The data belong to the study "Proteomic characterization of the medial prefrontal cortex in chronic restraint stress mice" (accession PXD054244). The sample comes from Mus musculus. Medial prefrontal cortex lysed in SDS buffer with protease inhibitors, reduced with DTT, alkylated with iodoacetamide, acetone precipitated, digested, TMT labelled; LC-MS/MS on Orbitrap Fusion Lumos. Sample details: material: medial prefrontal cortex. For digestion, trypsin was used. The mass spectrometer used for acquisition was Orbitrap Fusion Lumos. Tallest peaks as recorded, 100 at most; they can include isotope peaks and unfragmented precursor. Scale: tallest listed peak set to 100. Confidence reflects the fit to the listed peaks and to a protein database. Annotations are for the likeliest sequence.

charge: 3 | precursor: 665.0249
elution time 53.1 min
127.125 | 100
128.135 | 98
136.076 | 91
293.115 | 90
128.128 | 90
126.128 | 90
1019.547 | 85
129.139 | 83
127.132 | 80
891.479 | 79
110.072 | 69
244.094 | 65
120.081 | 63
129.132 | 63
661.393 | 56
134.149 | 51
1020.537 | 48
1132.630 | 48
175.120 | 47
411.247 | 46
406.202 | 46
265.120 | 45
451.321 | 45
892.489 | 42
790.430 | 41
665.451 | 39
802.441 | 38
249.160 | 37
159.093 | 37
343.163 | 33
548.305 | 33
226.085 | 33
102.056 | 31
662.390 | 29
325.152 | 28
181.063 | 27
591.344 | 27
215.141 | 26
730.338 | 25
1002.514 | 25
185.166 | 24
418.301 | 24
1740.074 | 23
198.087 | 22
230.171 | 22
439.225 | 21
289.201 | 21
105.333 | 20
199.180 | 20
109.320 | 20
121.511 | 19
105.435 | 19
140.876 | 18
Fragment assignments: 175.120 [y1 +R], 411.247 [y3 +HV], 548.305 [y4 +H], 661.393 [y5 +L], 790.430 [y6 +E], 891.479 [y7 +T], 1019.547 [y8 +Q], 1132.630 [y9 +I], 244.094 [b2 +QD], 343.163 [b3 +V], 1002.514 [y8-NH3], 226.085 [b2-H2O], 325.152 [b3-H2O], 439.225 [b4-NH3], 730.338 [b6-H2O], 265.120 [int YE-CO], 293.115 [int YE], 406.202 [int IYE], 102.056 [Imm-E], 110.072 [Imm-H], 136.076 [Imm-Y], 662.390 [y5 13C], 892.489 [y7 13C]
Putative IDs:
1. QDVIYELIQTELHHVR (0.99)
Modified residues: none; Formula: C89H141N25O27; Precursor mass error: +5.0 ppm; Intensity explained: 46%; Bonds covered: 10 of 15; Protein match: Rho guanine nucleotide exchange factor 2 (Arhgef2, Q60875); Location: 238-253; Organism: Mus musculus; Observed mass: 1992.053 Da; Residues whose order the peaks leave open: Q1-D2, I4-L7, H14-V15